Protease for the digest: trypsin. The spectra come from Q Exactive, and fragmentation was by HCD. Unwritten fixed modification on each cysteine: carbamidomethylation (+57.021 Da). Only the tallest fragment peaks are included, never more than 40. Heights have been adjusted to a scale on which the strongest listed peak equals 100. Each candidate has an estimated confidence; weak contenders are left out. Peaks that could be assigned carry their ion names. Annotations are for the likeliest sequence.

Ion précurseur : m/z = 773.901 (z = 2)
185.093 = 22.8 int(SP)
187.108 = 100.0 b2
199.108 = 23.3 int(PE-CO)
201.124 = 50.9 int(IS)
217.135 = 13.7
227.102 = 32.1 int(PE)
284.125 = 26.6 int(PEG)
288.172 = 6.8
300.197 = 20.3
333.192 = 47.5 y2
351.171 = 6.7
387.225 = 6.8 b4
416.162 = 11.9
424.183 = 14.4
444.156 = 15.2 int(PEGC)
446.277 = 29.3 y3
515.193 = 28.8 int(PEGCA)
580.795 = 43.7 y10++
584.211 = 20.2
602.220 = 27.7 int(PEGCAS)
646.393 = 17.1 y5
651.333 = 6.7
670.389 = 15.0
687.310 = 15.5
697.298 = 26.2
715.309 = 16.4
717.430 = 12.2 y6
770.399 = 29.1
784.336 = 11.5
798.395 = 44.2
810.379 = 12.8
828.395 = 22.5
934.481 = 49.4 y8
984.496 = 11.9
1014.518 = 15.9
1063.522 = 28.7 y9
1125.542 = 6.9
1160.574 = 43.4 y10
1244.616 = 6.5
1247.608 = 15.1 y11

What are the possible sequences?
SVISPEGCASILWK
Confidence in the match: 99%
Close rivals: none found

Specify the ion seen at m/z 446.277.
That peak, m/z 446.277, is y3: the last 3 residues (LWK), charge 1+.

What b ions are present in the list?
b2 and b4.